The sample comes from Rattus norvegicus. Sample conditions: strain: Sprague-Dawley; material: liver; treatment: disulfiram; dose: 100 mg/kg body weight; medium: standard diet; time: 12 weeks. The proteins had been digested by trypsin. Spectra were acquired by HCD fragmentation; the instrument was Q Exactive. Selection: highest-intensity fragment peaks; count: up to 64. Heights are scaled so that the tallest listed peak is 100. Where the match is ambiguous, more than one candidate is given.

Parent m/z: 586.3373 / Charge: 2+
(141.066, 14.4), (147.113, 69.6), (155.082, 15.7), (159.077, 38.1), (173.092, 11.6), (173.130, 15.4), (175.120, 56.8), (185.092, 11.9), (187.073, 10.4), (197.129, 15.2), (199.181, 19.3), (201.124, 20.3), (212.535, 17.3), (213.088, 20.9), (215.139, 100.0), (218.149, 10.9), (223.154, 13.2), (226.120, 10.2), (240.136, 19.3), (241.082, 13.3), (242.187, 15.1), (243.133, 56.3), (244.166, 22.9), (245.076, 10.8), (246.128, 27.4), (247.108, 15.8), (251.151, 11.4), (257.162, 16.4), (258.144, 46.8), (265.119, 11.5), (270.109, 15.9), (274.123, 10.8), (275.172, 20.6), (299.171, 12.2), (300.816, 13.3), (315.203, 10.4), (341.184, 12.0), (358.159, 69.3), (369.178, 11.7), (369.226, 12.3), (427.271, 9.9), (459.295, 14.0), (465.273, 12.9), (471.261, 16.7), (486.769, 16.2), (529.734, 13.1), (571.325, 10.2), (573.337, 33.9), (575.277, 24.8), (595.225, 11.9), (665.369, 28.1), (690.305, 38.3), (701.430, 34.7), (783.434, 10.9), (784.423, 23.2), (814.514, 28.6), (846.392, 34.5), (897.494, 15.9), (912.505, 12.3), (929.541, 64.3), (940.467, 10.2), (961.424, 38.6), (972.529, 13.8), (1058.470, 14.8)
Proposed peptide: LEDLKNALQK, probability 0.99
Modified residues: none; Chemical formula: C51H90N14O17; Calculated mass: 1170.6608 Da; Precursor error: -0.7 ppm; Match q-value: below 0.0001; Neutral mass: 1170.660 Da; Stretches of unproven order: L1-E2
Assignments: y1 (147.113) | a2 (215.139) | internal LK (242.187) | b2 (243.133) | internal ED (245.076) | y2-18 (257.162) | y2-17 (258.144) | y2 (275.172) | internal NAL (299.171) | b3 (358.159) | y4 (459.295) | y8^2+ (465.273) | y5 (573.337) | y6 (701.430) | b7 (784.423) | y7 (814.514) | b8 (897.494) | y8-17 (912.505) | y8 (929.541)